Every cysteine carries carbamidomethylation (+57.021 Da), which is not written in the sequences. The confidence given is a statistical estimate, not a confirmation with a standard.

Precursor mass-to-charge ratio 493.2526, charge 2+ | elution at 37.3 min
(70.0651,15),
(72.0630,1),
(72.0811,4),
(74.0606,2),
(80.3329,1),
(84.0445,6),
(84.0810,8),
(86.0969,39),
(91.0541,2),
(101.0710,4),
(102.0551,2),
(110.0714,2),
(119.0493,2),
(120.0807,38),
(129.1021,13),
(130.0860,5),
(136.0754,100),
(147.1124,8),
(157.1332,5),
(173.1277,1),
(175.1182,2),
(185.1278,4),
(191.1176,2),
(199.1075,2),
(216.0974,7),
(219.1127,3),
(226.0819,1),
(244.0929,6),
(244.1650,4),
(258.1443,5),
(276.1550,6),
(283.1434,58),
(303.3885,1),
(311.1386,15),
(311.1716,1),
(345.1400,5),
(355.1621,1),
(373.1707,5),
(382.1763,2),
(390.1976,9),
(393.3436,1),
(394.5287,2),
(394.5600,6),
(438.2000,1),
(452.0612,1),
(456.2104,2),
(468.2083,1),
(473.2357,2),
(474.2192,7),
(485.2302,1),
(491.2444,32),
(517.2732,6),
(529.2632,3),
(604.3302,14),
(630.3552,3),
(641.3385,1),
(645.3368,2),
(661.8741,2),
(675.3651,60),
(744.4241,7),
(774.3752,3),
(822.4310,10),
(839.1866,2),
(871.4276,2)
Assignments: y1 at 147.1124; y2 at 276.1550; y3 at 390.1976; y4 at 491.2444; y5 at 604.3302; y6 at 675.3651; y7 at 822.4310; b2 at 311.1386; b3 at 382.1763; y1-18 at 129.1021; y1-17 at 130.0860; y2-18 at 258.1443; y3-17 at 373.1707; y4-18 at 473.2357; y4-17 at 474.2192; a2 at 283.1434; int AI-28 at 157.1332; int AI at 185.1278; int FA-28 at 191.1176; int TN at 216.0974; int FA at 219.1127; int NE-18 at 226.0819; int NE at 244.0929; int TNE at 345.1400; imm T at 74.0606; imm E-18 at 84.0445; imm K-17 at 84.0810; imm L/I at 86.0969; imm E at 102.0551; imm F at 120.0807; imm Y at 136.0754
Match: YFAITNEK
Conf.: high, 99%
Also possible: -
PTMs: none; Elemental formula: C46H68N10O14; Monoisotopic mass: 984.4916 Da; Share of listed intensity explained: 84%; Bond coverage: 7 of 7; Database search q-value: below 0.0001; Observed mass: 984.491 Da; Stretches of unproven order: none

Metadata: The analysed material came from Schistosoma mansoni. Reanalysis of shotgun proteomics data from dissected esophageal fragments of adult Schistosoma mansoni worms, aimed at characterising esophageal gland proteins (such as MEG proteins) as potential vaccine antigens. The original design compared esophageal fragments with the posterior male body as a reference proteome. Sample details: material: esophageal fragment of adult worm; time: adult, 45 days after mouse infection. Proteolytic enzyme: trypsin. Instrument of acquisition: Q Exactive HF.